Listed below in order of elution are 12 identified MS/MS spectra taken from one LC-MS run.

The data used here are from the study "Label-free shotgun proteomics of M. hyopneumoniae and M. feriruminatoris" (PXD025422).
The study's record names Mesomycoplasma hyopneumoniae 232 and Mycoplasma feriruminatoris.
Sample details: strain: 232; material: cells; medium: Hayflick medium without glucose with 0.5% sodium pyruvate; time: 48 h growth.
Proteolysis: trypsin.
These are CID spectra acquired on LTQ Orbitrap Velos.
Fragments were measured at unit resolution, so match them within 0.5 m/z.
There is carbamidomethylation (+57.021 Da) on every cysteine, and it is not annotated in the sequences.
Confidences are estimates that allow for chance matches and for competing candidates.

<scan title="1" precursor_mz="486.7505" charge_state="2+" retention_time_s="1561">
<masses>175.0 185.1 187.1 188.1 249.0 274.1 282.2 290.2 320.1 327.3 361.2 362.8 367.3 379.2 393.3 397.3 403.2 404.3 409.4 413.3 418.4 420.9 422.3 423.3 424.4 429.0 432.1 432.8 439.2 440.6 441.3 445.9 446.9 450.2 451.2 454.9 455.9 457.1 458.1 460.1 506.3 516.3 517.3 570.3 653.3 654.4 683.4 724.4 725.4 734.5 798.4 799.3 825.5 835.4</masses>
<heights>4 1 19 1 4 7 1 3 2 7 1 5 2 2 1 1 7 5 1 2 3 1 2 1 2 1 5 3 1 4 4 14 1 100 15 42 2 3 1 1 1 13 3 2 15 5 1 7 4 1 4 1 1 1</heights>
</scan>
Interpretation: M[Oxidation]TAHLIDR
Posterior probability: 99%
Could also be: none
Explained intensity: 25%; Bond coverage: 6 of 7; From protein: Chaperone protein DnaK (dnaK, Q49539); Protein positions: 280-287; Order not shown by the fragments: M1-T2
Identified fragments: 175.0 -> y1, 290.2 -> y2, 403.2 -> y3, 516.3 -> y4, 653.3 -> y5, 327.3 -> y5 2+, 724.4 -> y6, 362.8 -> y6 2+, 249.0 -> b2, 457.1 -> b4, 570.3 -> b5, 798.4 -> b7, 458.1 -> b4 M+1, 517.3 -> y4 M+1, 654.4 -> y5 M+1, 725.4 -> y6 M+1, 799.3 -> b7 M+1

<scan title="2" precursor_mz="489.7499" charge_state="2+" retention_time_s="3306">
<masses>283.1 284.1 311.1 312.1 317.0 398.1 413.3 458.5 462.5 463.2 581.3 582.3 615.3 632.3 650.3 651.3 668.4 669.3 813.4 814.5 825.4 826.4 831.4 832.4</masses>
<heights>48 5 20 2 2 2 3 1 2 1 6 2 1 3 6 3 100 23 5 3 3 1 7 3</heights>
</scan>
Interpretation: FYSTYGLK
Posterior probability: 99%
Could also be: none
Explained intensity: 89%; Bond coverage: 4 of 7; From protein: Ribonucleoside-diphosphate reductase (nrdE, Q601P3); Protein positions: 109-116; Order not shown by the fragments: T4-L7
Identified fragments: 581.3 -> y5, 668.4 -> y6, 831.4 -> y7, 311.1 -> b2, 398.1 -> b3, 832.4 -> b7, 463.2 -> y4-NH3, 650.3 -> y6-H2O, 813.4 -> y7-H2O, 283.1 -> a2, 582.3 -> y5 M+1, 669.3 -> y6 M+1

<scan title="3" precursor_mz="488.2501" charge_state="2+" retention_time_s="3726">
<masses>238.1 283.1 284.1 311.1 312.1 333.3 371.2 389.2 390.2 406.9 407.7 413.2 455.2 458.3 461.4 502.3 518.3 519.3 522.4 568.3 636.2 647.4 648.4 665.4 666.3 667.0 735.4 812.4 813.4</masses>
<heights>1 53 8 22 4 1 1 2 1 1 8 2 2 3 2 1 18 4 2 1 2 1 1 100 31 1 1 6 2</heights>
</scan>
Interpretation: YFFGNTVK
Posterior probability: 99%
Could also be: none
Explained intensity: 81%; Bond coverage: 2 of 7; From protein: Transcriptional regulator MraZ (mraZ, Q600Q0); Protein positions: 70-77; Order not shown by the fragments: Y1-F2, G4-K8
Identified fragments: 518.3 -> y5, 665.4 -> y6, 311.1 -> b2, 458.3 -> b3, 283.1 -> a2, 519.3 -> y5 M+1, 666.3 -> y6 M+1

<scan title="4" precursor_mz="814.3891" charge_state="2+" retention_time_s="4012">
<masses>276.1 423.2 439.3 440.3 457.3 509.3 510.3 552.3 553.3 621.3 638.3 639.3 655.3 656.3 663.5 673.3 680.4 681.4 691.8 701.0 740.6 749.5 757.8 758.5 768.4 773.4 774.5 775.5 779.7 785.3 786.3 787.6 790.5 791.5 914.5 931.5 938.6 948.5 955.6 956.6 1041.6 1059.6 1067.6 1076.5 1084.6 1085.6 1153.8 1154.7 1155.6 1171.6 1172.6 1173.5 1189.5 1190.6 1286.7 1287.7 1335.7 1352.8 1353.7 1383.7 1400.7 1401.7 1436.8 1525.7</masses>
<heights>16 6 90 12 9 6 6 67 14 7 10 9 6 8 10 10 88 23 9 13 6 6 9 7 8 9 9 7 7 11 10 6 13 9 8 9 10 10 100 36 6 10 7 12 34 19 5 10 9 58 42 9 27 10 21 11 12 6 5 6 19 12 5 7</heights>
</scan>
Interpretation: LNNDSEFQQLYTR
Posterior probability: 99%
Could also be: none
Explained intensity: 81%; Bond coverage: 10 of 12; From protein: ABC transporter ATP binding protein (mhp611, Q5ZZU6); Protein positions: 605-617; Order not shown by the fragments: F7-Q8, T12-R13
Identified fragments: 276.1 -> y2, 439.3 -> y3, 552.3 -> y4, 680.4 -> y5, 955.6 -> y7, 1084.6 -> y8, 1171.6 -> y9, 1286.7 -> y10, 1400.7 -> y11, 701.0 -> y11 2+, 757.8 -> y12 2+, 457.3 -> b4, 673.3 -> b6, 948.5 -> b8, 1076.5 -> b9, 1189.5 -> b10, 1352.8 -> b11, 663.5 -> y5-NH3, 790.5 -> y6-H2O, 938.6 -> y7-NH3, 1067.6 -> y8-NH3, 1383.7 -> y11-NH3, 691.8 -> y11-H2O 2+, 655.3 -> b6-H2O, 656.3 -> b6-NH3, 931.5 -> b8-NH3, 1059.6 -> b9-NH3, 1335.7 -> b11-NH3, 1436.8 -> b12-NH3, 553.3 -> y4 M+1, 681.4 -> y5 M+1, 956.6 -> y7 M+1, 1085.6 -> y8 M+1, 1172.6 -> y9 M+1, 1190.6 -> b10 M+1, 1287.7 -> y10 M+1, 1353.7 -> b11 M+1, 1401.7 -> y11 M+1

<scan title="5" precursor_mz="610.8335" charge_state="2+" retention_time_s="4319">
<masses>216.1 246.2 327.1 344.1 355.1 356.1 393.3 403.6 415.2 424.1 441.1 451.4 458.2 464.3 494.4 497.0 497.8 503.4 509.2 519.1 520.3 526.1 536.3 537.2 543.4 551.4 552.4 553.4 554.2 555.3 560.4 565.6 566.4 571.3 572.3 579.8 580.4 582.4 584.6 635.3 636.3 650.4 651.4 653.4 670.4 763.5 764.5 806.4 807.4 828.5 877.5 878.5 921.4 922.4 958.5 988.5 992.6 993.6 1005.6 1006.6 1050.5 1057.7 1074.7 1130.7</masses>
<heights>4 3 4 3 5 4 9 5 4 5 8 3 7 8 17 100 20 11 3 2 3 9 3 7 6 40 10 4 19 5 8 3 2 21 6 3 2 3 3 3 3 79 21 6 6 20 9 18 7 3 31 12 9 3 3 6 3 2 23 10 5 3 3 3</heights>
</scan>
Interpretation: TNQNIVSAFVK
Posterior probability: 99%
Could also be: none
Explained intensity: 62%; Bond coverage: 10 of 10; From protein: DNA 3'-5' helicase (pcrA, Q600N7); Protein positions: 675-685; Order not shown by the fragments: none
Identified fragments: 246.2 -> y2, 393.3 -> y3, 464.3 -> y4, 551.4 -> y5, 650.4 -> y6, 763.5 -> y7, 877.5 -> y8, 1005.6 -> y9, 503.4 -> y9 2+, 560.4 -> y10 2+, 216.1 -> b2, 344.1 -> b3, 458.2 -> b4, 571.3 -> b5, 670.4 -> b6, 828.5 -> b8, 1074.7 -> b10, 988.5 -> y9-NH3, 494.4 -> y9-H2O 2+, 327.1 -> b3-NH3, 441.1 -> b4-NH3, 554.2 -> b5-NH3, 653.4 -> b6-NH3, 958.5 -> b9-NH3, 552.4 -> y5 M+1, 555.3 -> b5-NH3 M+1, 572.3 -> b5 M+1, 651.4 -> y6 M+1, 764.5 -> y7 M+1, 878.5 -> y8 M+1, 1006.6 -> y9 M+1

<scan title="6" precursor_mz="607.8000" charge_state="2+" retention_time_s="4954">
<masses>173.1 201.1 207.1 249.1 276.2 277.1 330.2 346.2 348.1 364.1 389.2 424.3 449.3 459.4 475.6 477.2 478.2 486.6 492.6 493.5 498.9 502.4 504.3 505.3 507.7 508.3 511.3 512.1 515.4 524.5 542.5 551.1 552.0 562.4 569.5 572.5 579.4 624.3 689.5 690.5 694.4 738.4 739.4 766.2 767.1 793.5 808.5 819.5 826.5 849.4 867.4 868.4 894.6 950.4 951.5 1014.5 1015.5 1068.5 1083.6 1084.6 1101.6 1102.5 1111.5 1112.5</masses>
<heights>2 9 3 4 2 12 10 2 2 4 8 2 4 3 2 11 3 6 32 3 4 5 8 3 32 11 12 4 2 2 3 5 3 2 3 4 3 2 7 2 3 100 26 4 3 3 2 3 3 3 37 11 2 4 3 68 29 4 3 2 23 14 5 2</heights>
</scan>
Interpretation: ISFEFSDLEK
Posterior probability: 99%
Could also be: none
Explained intensity: 70%; Bond coverage: 9 of 9; From protein: DUF1410 domain-containing protein (mhp446, Q600K9); Protein positions: 1714-1723; Order not shown by the fragments: none
Identified fragments: 276.2 -> y2, 389.2 -> y3, 504.3 -> y4, 738.4 -> y6, 867.4 -> y7, 1014.5 -> y8, 507.7 -> y8 2+, 1101.6 -> y9, 201.1 -> b2, 348.1 -> b3, 477.2 -> b4, 624.3 -> b5, 826.5 -> b7, 1068.5 -> b9, 849.4 -> y7-H2O, 1083.6 -> y9-H2O, 330.2 -> b3-H2O, 459.4 -> b4-H2O, 173.1 -> a2, 449.3 -> a4, 478.2 -> b4 M+1, 505.3 -> y4 M+1, 739.4 -> y6 M+1, 868.4 -> y7 M+1, 1015.5 -> y8 M+1, 1102.5 -> y9 M+1

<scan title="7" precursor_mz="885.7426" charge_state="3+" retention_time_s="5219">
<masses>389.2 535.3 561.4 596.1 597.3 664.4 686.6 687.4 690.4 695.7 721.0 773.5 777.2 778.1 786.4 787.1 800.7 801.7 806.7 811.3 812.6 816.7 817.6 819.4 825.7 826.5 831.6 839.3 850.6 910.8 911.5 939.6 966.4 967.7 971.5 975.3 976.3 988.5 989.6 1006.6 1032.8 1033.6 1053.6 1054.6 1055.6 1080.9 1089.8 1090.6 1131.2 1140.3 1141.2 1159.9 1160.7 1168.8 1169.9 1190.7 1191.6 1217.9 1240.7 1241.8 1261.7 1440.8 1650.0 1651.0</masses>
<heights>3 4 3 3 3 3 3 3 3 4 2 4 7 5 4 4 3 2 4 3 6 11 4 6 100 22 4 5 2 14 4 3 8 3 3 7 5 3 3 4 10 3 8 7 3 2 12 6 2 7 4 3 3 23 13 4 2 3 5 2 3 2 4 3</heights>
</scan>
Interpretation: YGVGTNDEGIPYQAHSFEELAAMR
Posterior probability: 99%
Could also be: none
Explained intensity: 52%; Bond coverage: 10 of 23; From protein: RNA polymerase sigma factor (rpoD, Q601Y8); Protein positions: 622-645; Order not shown by the fragments: Y1-V3, G4-T5, D7-E8, G9-I10, P11-Q13, F17-E19, L20-R24
Identified fragments: 561.4 -> y5, 966.4 -> y8, 1053.6 -> y9, 1190.7 -> y10, 1261.7 -> y11, 1650.0 -> y14, 825.7 -> y14 2+, 910.8 -> y16 2+, 1032.8 -> y18 2+, 1089.8 -> y19 2+, 1168.8 -> y21 2+, 1006.6 -> b10, 988.5 -> b10-H2O, 816.7 -> y14-H2O 2+ or y14-NH3 2+, 1054.6 -> y9 M+1, 1191.6 -> y10 M+1, 1651.0 -> y14 M+1

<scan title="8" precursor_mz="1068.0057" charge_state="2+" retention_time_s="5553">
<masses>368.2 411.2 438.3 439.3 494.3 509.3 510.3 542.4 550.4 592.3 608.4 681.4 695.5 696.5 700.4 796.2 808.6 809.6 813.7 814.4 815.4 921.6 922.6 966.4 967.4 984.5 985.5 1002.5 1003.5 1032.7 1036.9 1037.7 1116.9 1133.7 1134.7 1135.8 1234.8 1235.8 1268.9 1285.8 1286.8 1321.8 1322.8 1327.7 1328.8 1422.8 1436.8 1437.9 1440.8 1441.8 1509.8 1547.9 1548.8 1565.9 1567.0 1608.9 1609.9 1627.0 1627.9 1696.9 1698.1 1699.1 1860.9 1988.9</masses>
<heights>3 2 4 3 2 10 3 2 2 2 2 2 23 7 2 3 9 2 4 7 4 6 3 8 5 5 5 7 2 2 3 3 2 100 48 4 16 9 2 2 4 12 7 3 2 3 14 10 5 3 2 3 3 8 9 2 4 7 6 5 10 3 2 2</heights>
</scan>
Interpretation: FGYAMEDSTPDLLSVAYQK
Posterior probability: 99%
Could also be: none
Explained intensity: 87%; Bond coverage: 14 of 18; From protein: Uncharacterized protein (mhp173, Q601M9); Protein positions: 233-251; Order not shown by the fragments: F1-Y3, P10-D11, Q18-K19
Identified fragments: 438.3 -> y3, 509.3 -> y4, 608.4 -> y5, 695.5 -> y6, 808.6 -> y7, 921.6 -> y8, 1133.7 -> y10, 1234.8 -> y11, 1321.8 -> y12, 1436.8 -> y13, 1565.9 -> y14, 1696.9 -> y15, 368.2 -> b3, 439.3 -> b4, 814.4 -> b7, 1002.5 -> b9, 1327.7 -> b12, 1440.8 -> b13, 1627.0 -> b15, 1698.1 -> b16, 1860.9 -> b17, 1547.9 -> y14-H2O, 681.4 -> b6-H2O, 984.5 -> b9-H2O, 1422.8 -> b13-H2O, 1509.8 -> b14-H2O, 1608.9 -> b15-H2O, 1609.9 -> b15-NH3, 542.4 -> a5, 510.3 -> y4 M+1, 696.5 -> y6 M+1, 809.6 -> y7 M+1, 815.4 -> b7 M+1, 922.6 -> y8 M+1, 1003.5 -> b9 M+1, 1134.7 -> y10 M+1, 1235.8 -> y11 M+1, 1322.8 -> y12 M+1, 1328.8 -> b12 M+1, 1437.9 -> y13 M+1, 1441.8 -> b13 M+1, 1567.0 -> y14 M+1, 1627.9 -> b15 M+1, 1699.1 -> b16 M+1

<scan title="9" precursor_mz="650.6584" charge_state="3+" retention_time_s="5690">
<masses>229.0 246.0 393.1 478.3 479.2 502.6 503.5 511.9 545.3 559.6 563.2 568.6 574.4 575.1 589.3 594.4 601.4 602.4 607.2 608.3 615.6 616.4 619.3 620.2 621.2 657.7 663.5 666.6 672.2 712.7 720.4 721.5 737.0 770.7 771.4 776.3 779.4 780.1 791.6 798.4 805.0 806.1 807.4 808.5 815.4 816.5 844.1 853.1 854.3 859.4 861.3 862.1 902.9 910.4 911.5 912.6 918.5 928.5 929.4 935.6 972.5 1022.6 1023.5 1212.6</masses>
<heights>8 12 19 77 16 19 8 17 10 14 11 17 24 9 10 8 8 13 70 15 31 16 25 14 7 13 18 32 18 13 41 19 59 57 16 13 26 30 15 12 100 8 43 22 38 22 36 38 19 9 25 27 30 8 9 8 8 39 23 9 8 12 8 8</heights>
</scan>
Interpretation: MNFPEPVISQSLEPFSK
Posterior probability: 99%
Could also be: none
Explained intensity: 58%; Bond coverage: 12 of 16; From protein: Elongation factor G (fusA, Q601W8); Protein positions: 399-415; Order not shown by the fragments: M1-N2, P4-E5, P6-V7, P14-F15
Identified fragments: 478.3 -> y4, 607.2 -> y5, 720.4 -> y6, 807.4 -> y7, 935.6 -> y8, 1022.6 -> y9, 511.9 -> y9 2+, 568.6 -> y10 2+, 666.6 -> y12 2+, 779.4 -> y14 2+, 853.1 -> y15 2+, 393.1 -> b3, 619.3 -> b5, 815.4 -> b7, 928.5 -> b8, 615.6 -> b11 2+, 737.0 -> b13 2+, 859.4 -> b15 2+, 902.9 -> b16 2+, 589.3 -> y5-H2O, 918.5 -> y8-NH3, 798.4 -> b7-NH3, 911.5 -> b8-NH3, 1212.6 -> b11-H2O, 663.5 -> b12-H2O 2+, 479.2 -> y4 M+1, 608.3 -> y5 M+1, 721.5 -> y6 M+1, 808.5 -> y7 M+1, 816.5 -> b7 M+1, 929.4 -> b8 M+1, 1023.5 -> y9 M+1

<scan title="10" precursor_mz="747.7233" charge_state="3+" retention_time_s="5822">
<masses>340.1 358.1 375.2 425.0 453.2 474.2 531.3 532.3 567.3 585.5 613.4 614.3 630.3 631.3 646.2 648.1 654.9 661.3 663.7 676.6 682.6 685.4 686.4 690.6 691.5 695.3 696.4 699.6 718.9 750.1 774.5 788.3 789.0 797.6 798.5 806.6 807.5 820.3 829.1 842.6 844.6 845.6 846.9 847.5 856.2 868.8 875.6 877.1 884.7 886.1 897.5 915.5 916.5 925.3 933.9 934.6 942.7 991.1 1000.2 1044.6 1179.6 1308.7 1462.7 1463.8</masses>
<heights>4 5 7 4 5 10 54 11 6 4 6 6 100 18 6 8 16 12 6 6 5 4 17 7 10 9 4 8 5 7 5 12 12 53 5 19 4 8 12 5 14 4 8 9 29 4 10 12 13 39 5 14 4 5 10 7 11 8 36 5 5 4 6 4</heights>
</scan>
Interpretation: ELDLNQFSHIEATIVGVNNK
Posterior probability: 99%
Could also be: none
Explained intensity: 75%; Bond coverage: 14 of 19; From protein: ABC transporter ATP binding protein (mhp023, Q602C7); Protein positions: 418-437; Order not shown by the fragments: E1-L2, Q6-F7, H9-I10, N18-K20
Identified fragments: 375.2 -> y3, 474.2 -> y4, 531.3 -> y5, 630.3 -> y6, 844.6 -> y8, 915.5 -> y9, 1044.6 -> y10, 648.1 -> y12 2+, 691.5 -> y13 2+, 829.1 -> y15 2+, 886.1 -> y16 2+, 942.7 -> y17 2+, 1000.2 -> y18 2+, 663.7 -> b11 2+, 699.6 -> b12 2+, 750.1 -> b13 2+, 806.6 -> b14 2+, 856.2 -> b15 2+, 884.7 -> b16 2+, 897.5 -> y9-H2O, 877.1 -> y16-H2O 2+, 340.1 -> b3-H2O, 453.2 -> b4-H2O, 567.3 -> b5-H2O, 695.3 -> b6-H2O, 1179.6 -> b10-H2O, 654.9 -> b11-H2O 2+, 797.6 -> b14-H2O 2+, 846.9 -> b15-H2O 2+, 875.6 -> b16-H2O 2+, 991.1 -> b18 2+ or y18-H2O 2+, 532.3 -> y5 M+1, 631.3 -> y6 M+1, 845.6 -> y8 M+1, 916.5 -> y9 M+1

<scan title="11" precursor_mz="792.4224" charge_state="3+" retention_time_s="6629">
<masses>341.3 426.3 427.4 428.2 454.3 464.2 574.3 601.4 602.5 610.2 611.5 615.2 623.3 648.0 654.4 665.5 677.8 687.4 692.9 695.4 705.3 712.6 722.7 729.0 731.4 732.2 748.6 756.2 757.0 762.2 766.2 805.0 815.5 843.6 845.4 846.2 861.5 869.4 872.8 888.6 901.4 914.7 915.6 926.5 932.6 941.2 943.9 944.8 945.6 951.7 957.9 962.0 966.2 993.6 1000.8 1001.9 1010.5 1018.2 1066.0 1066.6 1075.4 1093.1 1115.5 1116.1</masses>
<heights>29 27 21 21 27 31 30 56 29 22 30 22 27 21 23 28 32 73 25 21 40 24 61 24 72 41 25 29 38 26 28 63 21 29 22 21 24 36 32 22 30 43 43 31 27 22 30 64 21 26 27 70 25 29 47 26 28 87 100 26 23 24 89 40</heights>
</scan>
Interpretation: NLILAEIFPGSFETNQINQVK
Posterior probability: 90%
Could also be: none
Explained intensity: 34%; Bond coverage: 9 of 20; From protein: Leucine-rich repeat domain-containing protein (mhp555, Q600A1); Protein positions: 218-238; Order not shown by the fragments: N1-I3, A5-E6, P9-T14, N15-Q16, I17-Q19
Identified fragments: 601.4 -> y5, 843.6 -> y7, 731.4 -> y13 2+, 805.0 -> y14 2+, 861.5 -> y15 2+, 1018.2 -> y18 2+, 341.3 -> b3, 454.3 -> b4, 914.7 -> b8, 1066.0 -> b19 2+, 1115.5 -> b20 2+, 993.6 -> b9-H2O, 654.4 -> b6 or y11 2+, 944.8 -> b17 2+ or y8, 602.5 -> y5 M+1

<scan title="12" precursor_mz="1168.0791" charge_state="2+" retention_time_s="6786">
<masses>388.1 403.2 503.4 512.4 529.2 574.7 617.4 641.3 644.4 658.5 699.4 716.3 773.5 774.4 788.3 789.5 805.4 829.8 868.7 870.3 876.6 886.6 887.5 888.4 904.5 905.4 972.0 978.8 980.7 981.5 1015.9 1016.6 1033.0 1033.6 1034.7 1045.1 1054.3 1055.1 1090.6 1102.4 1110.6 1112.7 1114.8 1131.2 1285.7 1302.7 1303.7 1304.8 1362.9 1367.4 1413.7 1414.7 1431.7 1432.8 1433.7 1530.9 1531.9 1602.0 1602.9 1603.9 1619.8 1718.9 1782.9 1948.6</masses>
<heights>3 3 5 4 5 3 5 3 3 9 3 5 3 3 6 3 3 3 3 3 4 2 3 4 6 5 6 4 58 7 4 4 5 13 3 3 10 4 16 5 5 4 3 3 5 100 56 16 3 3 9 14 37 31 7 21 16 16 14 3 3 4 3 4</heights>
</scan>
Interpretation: DLFPNFAVEPDNFIVNDLQK
Posterior probability: 99%
Could also be: none
Explained intensity: 76%; Bond coverage: 11 of 19; From protein: Uncharacterized protein (mhp350, Q600V4); Protein positions: 436-455; Order not shown by the fragments: P4-F6, P10-D11, N12-I14, D17-K20
Identified fragments: 503.4 -> y4, 617.4 -> y5, 1090.6 -> y9, 1302.7 -> y11, 1431.7 -> y12, 1530.9 -> y13, 1602.0 -> y14, 980.7 -> y17 2+, 1054.3 -> y18 2+, 1110.6 -> y19 2+, 805.4 -> b7, 904.5 -> b8, 1033.6 -> b9, 1619.8 -> b14, 1718.9 -> b15, 699.4 -> y6-NH3, 1285.7 -> y11-NH3, 1413.7 -> y12-H2O, 1414.7 -> y12-NH3, 1045.1 -> y18-H2O 2+, 886.6 -> b8-H2O, 887.5 -> b8-NH3, 1016.6 -> b9-NH3, 1112.7 -> b10-H2O, 876.6 -> a8, 1034.7 -> b9 M+1, 1303.7 -> y11 M+1, 1432.8 -> y12 M+1, 1531.9 -> y13 M+1, 1602.9 -> y14 M+1